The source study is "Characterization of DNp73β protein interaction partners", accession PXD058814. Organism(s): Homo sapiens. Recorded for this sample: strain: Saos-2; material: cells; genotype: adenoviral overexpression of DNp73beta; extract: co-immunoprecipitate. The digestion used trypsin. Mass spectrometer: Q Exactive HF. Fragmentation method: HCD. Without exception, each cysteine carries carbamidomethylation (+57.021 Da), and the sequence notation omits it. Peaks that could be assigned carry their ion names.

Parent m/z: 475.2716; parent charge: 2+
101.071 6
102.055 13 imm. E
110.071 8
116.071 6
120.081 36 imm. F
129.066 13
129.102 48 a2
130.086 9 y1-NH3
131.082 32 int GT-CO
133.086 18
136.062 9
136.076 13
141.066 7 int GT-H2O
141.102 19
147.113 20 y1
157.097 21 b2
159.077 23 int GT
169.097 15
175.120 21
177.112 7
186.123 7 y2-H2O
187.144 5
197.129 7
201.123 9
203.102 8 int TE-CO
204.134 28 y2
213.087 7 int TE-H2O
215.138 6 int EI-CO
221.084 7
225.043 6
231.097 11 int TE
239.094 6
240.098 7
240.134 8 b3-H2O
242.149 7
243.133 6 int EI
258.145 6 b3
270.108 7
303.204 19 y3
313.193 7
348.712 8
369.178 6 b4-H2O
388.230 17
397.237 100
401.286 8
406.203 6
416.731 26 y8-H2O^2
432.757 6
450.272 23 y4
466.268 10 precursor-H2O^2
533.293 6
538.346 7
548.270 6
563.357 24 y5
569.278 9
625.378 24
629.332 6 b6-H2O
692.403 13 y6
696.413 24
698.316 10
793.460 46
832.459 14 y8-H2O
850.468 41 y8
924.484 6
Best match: VGTEIFVGK (99%)
Modified residues: none
Elemental formula: C44H72N10O13
Calculated mass: 948.5280 Da
Backbone bonds with an ion: 8 of 8
Source protein: Heterogeneous nuclear ribonucleoprotein Q (SYNCRIP, O60506)
Species: Homo sapiens
Specificity: one end was not made by the enzyme